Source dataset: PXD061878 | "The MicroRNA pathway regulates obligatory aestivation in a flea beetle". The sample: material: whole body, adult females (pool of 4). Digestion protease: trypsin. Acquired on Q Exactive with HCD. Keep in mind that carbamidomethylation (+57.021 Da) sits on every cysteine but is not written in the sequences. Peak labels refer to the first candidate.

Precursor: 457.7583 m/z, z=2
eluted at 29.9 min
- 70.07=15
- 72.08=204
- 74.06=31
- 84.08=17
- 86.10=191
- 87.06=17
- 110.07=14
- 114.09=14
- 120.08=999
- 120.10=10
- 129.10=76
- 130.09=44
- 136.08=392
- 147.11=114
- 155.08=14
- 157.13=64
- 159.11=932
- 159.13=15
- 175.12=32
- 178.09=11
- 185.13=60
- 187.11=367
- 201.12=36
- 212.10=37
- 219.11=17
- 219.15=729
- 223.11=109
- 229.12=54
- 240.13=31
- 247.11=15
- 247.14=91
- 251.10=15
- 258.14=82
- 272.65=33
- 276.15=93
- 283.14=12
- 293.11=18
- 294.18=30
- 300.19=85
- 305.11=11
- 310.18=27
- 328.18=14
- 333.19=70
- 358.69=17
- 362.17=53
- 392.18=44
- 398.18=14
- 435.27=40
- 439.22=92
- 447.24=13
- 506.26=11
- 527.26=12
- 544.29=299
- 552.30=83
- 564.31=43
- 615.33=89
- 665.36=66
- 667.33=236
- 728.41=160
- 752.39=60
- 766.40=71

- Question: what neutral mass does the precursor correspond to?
  The m/z less the proton mass (1.00728), all multiplied by 2, is 913.502 Da.

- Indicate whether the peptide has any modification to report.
  Negative.

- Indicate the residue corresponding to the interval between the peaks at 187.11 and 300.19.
  The gap equals 113.08 and corresponds to leucine or isoleucine (L/I), which has a residue mass of 113.08.

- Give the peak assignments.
  - y1, 147.11
- y2, 333.19
- y3, 447.24
- y4, 544.29
- y4^2, 272.65
- y5, 615.33
- y6, 728.41
- b2, 187.11
- b3, 300.19
- y1-18, 129.10
- y1-17, 130.09
- y4-17, 527.26
- b6-18, 564.31
- a2, 159.11
- internal LA-28, 157.13
- internal LA, 185.13
- internal PN, 212.10
- internal PNW, 398.18
- immonium P, 70.07
- immonium V, 72.08
- immonium K-17, 84.08
- immonium L/I, 86.10
- immonium N, 87.06

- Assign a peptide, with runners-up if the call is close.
  SVLAPNWK
Posterior probability: 0.99
Looks chimeric with: FVDLYEK (2+, m/z 457.24): b2 247.14, y2 276.15, b3 362.17, y3 439.22, y4 552.30, y5 667.33, y6 766.40